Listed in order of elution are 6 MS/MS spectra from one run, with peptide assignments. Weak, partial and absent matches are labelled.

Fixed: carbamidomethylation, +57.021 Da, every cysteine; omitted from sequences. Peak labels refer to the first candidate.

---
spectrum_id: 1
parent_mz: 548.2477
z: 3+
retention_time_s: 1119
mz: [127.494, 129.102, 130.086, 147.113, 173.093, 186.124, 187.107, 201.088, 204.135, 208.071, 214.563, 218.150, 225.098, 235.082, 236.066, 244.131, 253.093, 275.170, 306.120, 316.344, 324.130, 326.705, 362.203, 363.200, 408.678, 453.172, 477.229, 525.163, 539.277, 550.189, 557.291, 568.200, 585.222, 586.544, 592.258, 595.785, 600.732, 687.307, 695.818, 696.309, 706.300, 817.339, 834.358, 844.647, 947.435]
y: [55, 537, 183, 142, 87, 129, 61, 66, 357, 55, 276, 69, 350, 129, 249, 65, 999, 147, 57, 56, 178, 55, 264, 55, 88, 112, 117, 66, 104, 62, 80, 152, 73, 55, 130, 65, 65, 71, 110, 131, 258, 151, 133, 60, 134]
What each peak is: y1 +K 147.113, y2 +G 204.135, y3 +A 275.170, y4 +S 362.203, y5 +D 477.229, y6 +N[Deamidated] 592.258, y7 +N 706.300, y8 +Q 834.358, y9 +L 947.435, y11++ +DK 595.785, y13++ +AE 695.818, b2 +DH 253.093, b3 +A 324.130, b4 +E 453.172, b5 +D 568.200, y1-H2O 129.102, y1-NH3 130.086, y2-H2O 186.124, y2-NH3 187.107, y4-NH3++ 173.093, y8-NH3 817.339, y8-H2O++ 408.678, y13-NH3++ 687.307, b2-H2O 235.082, b3-H2O 306.120, b5-H2O 550.189, a2 225.098, internal-AE 201.088, internal-DK 244.131
Best match: DHAEDKLQNN[Deamidated]DSAGK
Confidence: 0.95

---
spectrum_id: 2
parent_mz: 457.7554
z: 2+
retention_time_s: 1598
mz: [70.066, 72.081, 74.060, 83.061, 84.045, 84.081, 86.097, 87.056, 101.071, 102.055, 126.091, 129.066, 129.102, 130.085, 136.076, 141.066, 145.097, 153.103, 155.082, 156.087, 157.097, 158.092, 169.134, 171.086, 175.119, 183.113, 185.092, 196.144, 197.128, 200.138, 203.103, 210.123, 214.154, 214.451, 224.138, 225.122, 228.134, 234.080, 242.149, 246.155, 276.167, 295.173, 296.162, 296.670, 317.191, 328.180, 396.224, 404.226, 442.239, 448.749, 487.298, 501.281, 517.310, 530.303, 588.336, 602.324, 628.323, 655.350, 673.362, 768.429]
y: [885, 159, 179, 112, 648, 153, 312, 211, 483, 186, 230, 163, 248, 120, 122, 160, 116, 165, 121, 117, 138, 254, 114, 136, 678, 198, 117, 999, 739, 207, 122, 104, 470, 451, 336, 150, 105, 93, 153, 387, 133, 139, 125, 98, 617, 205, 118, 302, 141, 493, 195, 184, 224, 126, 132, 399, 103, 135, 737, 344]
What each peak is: y1 +R 175.119, y2 +A 246.155, y4 +LQ 487.298, y6 +EG 673.362, b2 +QL 242.149, y1-NH3 158.092, y6-H2O 655.350, y6-H2O++ 328.180, y7-H2O 768.429, b2-H2O 224.138, b2-NH3 225.122, a1 101.071, a2 214.154, precursor-H2O++ 448.749, immonium E-H2O 84.045, immonium L/I 86.097, immonium E 102.055
Best match: QLEGLQAR
Confidence: 0.35
Other contenders: QISSSVASK[Label:13C(6)15N(2)] (prob. 0.10)
Another sequence also explains some of the peaks.

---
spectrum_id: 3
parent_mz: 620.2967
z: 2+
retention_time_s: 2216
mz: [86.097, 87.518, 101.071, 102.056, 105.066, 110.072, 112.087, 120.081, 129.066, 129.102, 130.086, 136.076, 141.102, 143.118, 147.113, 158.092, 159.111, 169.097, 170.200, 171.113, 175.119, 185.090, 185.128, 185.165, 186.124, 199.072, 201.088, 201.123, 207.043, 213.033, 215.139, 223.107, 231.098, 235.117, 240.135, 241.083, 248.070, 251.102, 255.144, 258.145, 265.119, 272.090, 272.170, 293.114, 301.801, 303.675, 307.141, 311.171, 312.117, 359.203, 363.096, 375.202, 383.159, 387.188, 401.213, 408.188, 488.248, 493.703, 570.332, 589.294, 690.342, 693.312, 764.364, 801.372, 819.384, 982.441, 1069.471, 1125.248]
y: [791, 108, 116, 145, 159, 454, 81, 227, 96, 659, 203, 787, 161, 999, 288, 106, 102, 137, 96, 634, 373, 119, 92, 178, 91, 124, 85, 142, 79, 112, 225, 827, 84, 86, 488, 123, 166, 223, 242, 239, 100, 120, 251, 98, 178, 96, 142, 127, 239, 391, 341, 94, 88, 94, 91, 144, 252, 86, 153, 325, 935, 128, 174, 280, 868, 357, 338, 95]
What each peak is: y1 +R 175.119, y2 +P 272.170, y3 +S 359.203, y4 +E 488.248, y5 +T 589.294, y6 +T 690.342, y7 +E 819.384, y8 +Y 982.441, y9 +S 1069.471, b2 +GL 171.113, b3 +S 258.145, y1-NH3 158.092, y2-NH3 255.144, y7-H2O 801.372, b3-H2O 240.135, a2 143.118, internal-SP 185.090, internal-LS 201.123, internal-SY-CO 223.107, internal-ET 231.098, internal-SY 251.102, internal-YE-CO 265.119, internal-YE 293.114, immonium L/I 86.097, immonium E 102.056, immonium R-NH3 112.087, immonium Y 136.076
Best match: GLSYETTESPR
Confidence: 0.99

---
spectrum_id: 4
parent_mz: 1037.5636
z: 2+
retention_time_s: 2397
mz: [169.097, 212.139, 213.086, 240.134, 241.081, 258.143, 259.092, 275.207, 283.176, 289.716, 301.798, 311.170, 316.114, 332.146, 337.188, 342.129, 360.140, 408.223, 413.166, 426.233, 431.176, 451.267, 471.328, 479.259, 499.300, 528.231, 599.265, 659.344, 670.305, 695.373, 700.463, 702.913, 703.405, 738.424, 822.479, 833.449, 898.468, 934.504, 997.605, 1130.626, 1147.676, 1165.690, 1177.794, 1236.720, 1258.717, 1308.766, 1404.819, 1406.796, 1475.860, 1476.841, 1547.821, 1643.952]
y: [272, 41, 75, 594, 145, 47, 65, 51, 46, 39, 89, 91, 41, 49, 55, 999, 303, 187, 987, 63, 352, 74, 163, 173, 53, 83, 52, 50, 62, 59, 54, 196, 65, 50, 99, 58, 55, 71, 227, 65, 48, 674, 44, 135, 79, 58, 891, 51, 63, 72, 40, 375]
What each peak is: y2 +KK 275.207, y4 +PV 471.328, y6 +KT 700.463, y9 +PAE 997.605, y11 +AP 1165.690, y12 +A 1236.720, y14 +PA 1404.819, y14++ 702.913, y15 +A 1475.860, y15++ 738.424, y17 +PA 1643.952, y17++ 822.479, b2 +[Acetyl]-SE 259.092, b3 +T 360.140, b4 +A 431.176, b5 +P 528.231, b6 +A 599.265, b7 +A 670.305, y11-H2O 1147.676, b2-H2O 241.081, b3-H2O 342.129, b4-H2O 413.166, a3 332.146, internal-AP 169.097, internal-APA 240.134, internal-EK 258.143, internal-APAA 311.170, internal-PAAP 337.188, internal-PAAPA 408.223, internal-PAEK 426.233, internal-PAAPAA 479.259
Best match: [Acetyl]-SETAPAAPAAAPPAEKTPVKK
Confidence: 0.90

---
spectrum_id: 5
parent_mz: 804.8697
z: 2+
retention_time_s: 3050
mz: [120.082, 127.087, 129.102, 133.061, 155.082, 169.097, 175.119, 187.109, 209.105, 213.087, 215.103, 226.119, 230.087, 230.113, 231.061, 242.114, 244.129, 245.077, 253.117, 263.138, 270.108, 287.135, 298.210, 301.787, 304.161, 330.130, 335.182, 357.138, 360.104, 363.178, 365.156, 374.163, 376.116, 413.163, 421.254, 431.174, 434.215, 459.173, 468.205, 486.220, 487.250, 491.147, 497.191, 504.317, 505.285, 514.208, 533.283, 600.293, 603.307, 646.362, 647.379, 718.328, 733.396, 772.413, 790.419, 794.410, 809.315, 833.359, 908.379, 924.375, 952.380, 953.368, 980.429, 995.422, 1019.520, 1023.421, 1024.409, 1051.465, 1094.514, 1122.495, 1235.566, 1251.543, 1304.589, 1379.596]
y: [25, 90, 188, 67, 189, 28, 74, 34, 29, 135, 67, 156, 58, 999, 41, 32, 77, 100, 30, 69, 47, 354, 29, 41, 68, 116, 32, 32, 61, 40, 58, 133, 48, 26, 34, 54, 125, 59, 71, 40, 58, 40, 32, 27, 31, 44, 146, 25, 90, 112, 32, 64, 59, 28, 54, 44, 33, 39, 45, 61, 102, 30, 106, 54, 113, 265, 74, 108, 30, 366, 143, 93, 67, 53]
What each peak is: y1 +N 133.061, y2 +P 230.113, y3 +G 287.135, y4 +S 374.163, y5 +L 487.250, y8 +HAV 794.410, y10 +PQ 1019.520, b2 +VD 215.103, b3 +D 330.130, b4 +E 459.173, b8 952.380, b9 +A 1023.421, b10 +V 1122.495, b11 +L 1235.566, y2-NH3 213.087, y3-NH3 270.108, y4-NH3 357.138, b12-H2O 1304.589, a2 187.109, a4 431.174, a9 995.422, internal-GP-CO 127.087, internal-GP 155.082, internal-HA 209.105, internal-PQ 226.119, internal-DD 231.061, internal-SGP 242.114, internal-DE 245.077, internal-DDE 360.104, internal-PQH 363.178, internal-DEM 376.116, internal-HAVL 421.254, internal-PQHA 434.215, internal-DDEM 491.147, internal-PQHAV 533.283, internal-PQHAVL 646.362
Best match: VDDEMPQHAVLSGPN
Confidence: 0.99

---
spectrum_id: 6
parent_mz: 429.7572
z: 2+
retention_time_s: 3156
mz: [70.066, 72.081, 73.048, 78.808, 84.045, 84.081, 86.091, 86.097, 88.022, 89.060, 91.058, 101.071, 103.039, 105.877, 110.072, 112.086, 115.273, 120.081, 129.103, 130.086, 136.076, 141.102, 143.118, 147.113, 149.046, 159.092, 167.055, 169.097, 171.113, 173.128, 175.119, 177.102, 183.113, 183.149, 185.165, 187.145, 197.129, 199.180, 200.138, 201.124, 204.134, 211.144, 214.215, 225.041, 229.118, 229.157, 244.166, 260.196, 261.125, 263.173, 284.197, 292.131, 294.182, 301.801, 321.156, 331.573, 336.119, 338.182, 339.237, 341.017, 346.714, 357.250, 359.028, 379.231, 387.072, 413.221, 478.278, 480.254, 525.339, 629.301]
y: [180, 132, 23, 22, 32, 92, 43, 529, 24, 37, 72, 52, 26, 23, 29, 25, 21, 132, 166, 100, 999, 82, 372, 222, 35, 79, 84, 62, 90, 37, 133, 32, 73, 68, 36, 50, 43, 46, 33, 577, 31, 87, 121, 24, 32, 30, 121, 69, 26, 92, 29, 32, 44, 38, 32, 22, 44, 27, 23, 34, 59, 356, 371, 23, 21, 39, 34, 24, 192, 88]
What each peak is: y1 +K 147.113, y2 +L 260.196, y3 +P 357.250, y5 +PA 525.339, y5++ 263.173, b2 +GL 171.113, y1-H2O 129.103, y1-NH3 130.086, y3-H2O 339.237, b4-H2O 413.221, a2 143.118, internal-PA-CO 141.102, internal-PA 169.097, internal-PL-CO 183.149, internal-PL 211.144, internal-YP 261.125, internal-PAPL 379.231, immonium P 70.066, immonium K-NH3 84.081, immonium L/I 86.097, immonium Y 136.076
Best match: GLYPAPLK
Confidence: 0.40

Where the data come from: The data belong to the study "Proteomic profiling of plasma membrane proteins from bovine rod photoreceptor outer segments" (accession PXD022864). The study's record names Bos taurus and Mus musculus. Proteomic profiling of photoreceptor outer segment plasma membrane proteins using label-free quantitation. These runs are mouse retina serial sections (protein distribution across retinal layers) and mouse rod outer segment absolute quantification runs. Conditions of this sample: material: retina serial section; section number: 6. Cleaved with trypsin. The instrument was Q Exactive HF, and the fragmentation method was HCD.